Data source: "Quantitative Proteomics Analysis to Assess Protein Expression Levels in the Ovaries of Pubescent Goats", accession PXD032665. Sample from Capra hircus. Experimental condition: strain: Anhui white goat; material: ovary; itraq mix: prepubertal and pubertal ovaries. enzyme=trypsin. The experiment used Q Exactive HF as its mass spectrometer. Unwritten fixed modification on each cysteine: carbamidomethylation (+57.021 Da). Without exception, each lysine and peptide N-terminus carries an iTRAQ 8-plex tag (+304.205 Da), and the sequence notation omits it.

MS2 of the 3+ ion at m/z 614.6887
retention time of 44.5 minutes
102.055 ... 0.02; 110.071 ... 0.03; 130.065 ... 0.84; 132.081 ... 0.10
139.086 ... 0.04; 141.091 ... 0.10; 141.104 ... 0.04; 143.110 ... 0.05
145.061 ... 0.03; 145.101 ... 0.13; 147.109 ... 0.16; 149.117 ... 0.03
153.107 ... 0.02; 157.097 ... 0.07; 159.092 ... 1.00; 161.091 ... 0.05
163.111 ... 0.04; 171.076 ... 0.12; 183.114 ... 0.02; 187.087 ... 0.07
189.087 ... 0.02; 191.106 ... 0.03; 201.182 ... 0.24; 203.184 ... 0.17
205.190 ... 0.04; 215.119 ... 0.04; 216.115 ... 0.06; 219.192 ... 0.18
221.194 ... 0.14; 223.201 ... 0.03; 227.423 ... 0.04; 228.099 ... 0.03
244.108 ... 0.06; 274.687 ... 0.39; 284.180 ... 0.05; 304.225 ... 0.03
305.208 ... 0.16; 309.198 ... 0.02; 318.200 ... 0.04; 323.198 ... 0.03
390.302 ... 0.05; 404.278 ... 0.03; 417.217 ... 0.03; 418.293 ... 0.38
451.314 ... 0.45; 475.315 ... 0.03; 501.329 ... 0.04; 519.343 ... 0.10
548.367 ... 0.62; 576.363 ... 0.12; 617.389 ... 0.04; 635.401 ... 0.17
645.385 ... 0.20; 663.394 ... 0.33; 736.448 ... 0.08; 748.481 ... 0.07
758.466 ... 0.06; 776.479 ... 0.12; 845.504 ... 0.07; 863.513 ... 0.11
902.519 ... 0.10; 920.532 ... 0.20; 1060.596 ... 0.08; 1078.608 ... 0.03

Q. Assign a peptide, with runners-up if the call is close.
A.
  LTGSLSGWTSPK (high, 99%)

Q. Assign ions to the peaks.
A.
- 451.314: y1
- 548.367: y2
- 274.687: y2++
- 635.401: y3
- 318.200: y3++
- 736.448: y4
- 418.293: b1
- 519.343: b2
- 576.363: b3
- 663.394: b4
- 776.479: b5
- 863.513: b6
- 920.532: b7
- 617.389: y3-H2O
- 309.198: y3-H2O++
- 501.329: b2-H2O
- 645.385: b4-H2O
- 758.466: b5-H2O
- 845.504: b6-H2O
- 902.519: b7-H2O
- 390.302: a1
- 748.481: a5
- 145.061: int. GS
- 161.091: int. TS-CO
- 171.076: int. TS-H2O
- 189.087: int. TS
- 244.108: int. GW
- 159.092: imm. W
- 305.208: tag ion